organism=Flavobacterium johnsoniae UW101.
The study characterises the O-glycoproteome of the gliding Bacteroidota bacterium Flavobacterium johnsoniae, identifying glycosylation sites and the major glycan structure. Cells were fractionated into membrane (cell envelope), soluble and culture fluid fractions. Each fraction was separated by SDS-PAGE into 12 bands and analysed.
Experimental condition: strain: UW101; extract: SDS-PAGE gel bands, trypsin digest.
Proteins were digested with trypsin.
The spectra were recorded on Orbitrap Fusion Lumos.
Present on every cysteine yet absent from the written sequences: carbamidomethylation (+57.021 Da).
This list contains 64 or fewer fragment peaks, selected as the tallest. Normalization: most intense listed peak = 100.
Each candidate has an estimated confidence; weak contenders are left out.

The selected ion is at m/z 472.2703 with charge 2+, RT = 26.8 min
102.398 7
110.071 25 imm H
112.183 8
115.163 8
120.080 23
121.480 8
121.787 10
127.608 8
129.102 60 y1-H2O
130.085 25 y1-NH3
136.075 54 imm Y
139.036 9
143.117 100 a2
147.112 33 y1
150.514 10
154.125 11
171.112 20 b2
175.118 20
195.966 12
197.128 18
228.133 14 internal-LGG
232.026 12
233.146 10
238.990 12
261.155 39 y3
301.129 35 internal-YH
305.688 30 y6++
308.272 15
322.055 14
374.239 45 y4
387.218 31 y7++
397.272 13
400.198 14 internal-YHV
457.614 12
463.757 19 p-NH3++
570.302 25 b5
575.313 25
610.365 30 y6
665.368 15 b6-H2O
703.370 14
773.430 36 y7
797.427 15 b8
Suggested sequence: GIYHVLGGK [high]
PTMs: none; Monoisotopic mass: 942.5287 Da; Matched intensity: 70%; Backbone bonds with an ion: 5 of 8; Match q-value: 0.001; Protein match: Recombination protein RecR (recR, A5FN24); Protein positions: 103-111; Organism: Flavobacterium johnsoniae; Stretches of unproven order: G1-I2, H4-V5